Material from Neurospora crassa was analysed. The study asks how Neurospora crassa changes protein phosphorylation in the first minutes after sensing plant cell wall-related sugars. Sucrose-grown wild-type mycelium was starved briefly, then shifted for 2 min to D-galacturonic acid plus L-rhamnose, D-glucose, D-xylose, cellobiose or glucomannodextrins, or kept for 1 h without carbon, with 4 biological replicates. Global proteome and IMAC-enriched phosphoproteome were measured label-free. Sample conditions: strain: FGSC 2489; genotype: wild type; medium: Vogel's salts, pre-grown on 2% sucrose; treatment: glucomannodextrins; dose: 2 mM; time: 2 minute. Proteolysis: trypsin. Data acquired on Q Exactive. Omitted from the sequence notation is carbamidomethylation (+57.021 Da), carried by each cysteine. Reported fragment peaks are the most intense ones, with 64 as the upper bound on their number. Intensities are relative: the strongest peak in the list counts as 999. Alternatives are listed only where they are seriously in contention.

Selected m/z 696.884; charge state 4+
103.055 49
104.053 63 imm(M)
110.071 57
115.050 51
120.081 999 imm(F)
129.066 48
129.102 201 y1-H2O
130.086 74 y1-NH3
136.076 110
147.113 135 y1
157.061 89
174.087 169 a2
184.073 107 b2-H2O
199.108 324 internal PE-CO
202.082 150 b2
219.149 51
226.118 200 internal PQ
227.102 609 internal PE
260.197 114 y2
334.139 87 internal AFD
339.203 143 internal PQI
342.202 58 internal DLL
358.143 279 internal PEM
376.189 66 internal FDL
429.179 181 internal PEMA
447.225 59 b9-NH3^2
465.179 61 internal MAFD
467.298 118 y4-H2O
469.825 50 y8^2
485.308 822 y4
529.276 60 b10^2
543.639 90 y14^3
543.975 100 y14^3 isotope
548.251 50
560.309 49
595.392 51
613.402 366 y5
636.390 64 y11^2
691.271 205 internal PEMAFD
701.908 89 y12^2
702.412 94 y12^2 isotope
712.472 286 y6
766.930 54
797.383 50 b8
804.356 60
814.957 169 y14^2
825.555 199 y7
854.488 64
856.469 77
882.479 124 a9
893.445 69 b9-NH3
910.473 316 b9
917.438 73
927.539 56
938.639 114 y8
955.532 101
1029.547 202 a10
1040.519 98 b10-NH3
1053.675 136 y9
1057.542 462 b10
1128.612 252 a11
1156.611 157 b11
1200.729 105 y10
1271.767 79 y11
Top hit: NSTGPRPSLFVPEMAFDLLVKPQIK
Match probability: 99%
Formula: C128H206N32O35S
Intensity explained: 89%
Protein's organism: Neurospora crassa
Residues the ladder does not order: N1-S2, T3-S8, P12-E13, P22-Q23